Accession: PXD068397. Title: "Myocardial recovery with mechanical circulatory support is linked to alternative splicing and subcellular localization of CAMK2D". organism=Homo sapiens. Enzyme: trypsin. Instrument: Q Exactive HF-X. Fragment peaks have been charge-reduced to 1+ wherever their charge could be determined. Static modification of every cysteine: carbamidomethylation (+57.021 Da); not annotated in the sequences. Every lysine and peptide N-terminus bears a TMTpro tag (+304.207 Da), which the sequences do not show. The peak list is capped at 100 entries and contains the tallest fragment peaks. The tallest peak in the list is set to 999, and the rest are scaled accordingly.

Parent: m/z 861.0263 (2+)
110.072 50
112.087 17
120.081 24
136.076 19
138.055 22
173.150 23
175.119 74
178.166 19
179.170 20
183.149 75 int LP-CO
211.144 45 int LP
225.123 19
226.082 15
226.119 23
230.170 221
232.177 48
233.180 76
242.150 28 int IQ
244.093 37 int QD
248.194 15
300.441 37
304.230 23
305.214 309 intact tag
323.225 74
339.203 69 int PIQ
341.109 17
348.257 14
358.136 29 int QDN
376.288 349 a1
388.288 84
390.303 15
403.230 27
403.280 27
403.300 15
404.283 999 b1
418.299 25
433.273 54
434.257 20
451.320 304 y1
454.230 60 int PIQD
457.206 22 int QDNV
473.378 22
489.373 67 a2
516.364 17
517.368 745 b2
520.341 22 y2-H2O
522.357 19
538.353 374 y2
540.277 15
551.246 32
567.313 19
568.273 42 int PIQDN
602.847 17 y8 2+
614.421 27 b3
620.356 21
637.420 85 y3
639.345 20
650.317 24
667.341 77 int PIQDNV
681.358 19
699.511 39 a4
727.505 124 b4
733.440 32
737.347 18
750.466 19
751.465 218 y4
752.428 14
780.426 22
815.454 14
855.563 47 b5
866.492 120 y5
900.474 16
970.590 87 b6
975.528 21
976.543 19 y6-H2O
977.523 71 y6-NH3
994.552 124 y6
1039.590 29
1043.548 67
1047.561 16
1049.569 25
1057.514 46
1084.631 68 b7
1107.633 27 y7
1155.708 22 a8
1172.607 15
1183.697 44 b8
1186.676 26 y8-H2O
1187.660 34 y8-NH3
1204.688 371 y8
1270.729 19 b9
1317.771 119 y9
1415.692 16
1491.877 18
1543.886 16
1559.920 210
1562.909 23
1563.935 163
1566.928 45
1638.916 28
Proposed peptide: VLPIQDNVSK [high]
Modified residues: only the fixed ones
Elemental formula: C65[13C]14H135N15[15N]4O22
Theoretical neutral mass: 1720.0380 Da
Protein: Protein FAM114A2 (FAM114A2, Q9NRY5)
Protein positions: 66-75
Species: Homo sapiens
Precursor neutral mass: 1720.038 Da
Order not shown by the fragments: none